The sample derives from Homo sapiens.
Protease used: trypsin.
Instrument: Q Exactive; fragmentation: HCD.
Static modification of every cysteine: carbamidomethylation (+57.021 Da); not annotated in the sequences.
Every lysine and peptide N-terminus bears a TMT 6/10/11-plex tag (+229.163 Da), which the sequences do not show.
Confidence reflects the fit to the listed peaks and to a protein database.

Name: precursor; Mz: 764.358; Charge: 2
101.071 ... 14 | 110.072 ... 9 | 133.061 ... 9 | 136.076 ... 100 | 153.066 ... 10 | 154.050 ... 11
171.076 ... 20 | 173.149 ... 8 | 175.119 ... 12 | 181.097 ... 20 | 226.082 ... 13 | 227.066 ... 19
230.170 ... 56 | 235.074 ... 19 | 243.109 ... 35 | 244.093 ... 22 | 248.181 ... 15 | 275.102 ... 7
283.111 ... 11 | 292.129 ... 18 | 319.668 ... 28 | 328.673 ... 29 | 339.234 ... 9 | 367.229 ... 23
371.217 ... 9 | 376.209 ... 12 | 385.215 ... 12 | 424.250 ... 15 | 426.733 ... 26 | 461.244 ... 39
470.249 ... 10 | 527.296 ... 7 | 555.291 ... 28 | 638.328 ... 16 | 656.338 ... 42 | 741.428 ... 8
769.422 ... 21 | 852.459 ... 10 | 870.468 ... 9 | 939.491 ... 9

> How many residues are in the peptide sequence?
11 residues in total.

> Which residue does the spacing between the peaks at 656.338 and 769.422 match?
It works out to 113.084, which fits leucine or isoleucine (L/I) (residue mass 113.084).

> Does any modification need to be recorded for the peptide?
Yes, it bears oxidation on M8.

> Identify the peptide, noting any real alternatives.
1) HGMTLTSM(ox)YQN (near certain)

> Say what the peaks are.
m/z 136.076: imm. Y
m/z 230.170: tag ion
m/z 656.338: b4+
m/z 243.109: y2-H2O+
m/z 555.291: b3+
m/z 426.733: b6-H2O++
m/z 367.229: b1+
m/z 244.093: y2-NH3+
m/z 769.422: b5+
m/z 235.074: internal SM(ox)
m/z 292.129: internal YQ
m/z 638.328: b4-H2O+
m/z 424.250: b2+
m/z 101.071: imm. Q
m/z 376.209: b5-H2O++
m/z 385.215: b5++
m/z 852.459: b6-H2O+
m/z 470.249: b7-H2O++
m/z 339.234: a1+
m/z 939.491: b7-H2O+
m/z 110.072: imm. H
m/z 133.061: y1+
m/z 870.468: b6+
m/z 741.428: a5+
m/z 527.296: a3+

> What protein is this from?
Transforming growth factor-beta-induced protein ig-h3 (TGFBI, Q15582), residues 187 to 197.

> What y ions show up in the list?
y1.